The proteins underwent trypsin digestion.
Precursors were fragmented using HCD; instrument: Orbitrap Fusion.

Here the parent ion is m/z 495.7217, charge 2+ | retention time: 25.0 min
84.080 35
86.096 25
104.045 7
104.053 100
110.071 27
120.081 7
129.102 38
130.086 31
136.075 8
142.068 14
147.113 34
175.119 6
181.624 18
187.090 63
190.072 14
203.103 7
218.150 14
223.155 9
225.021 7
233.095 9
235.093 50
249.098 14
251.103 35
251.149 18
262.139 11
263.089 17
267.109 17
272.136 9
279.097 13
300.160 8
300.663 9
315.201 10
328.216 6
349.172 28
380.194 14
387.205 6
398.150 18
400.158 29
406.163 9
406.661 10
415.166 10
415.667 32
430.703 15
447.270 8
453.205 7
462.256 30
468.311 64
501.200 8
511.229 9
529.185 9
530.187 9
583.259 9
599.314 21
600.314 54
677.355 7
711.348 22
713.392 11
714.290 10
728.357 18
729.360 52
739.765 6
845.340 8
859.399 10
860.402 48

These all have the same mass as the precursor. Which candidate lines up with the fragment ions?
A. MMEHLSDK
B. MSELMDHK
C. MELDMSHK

Choice A (MMEHLSDK). Count of matched b and y ions: 10 for A, 2 for B and 2 for C.

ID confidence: almost certain
Marked peaks: 84.080 = imm(K-NH3), 86.096 = imm(L/I), 104.053 = imm(M), 110.071 = imm(H), 129.102 = y1-H2O, 130.086 = y1-NH3, 147.113 = y1, 235.093 = a2, 262.139 = y2, 263.089 = b2, 300.160 = y5^2, 349.172 = y3, 380.194 = int(EHL), 398.150 = int(MEH), 453.205 = int(HLSD), 462.256 = y4, 511.229 = int(MEHL), 529.185 = b4, 599.314 = y5, 728.357 = y6, 859.399 = y7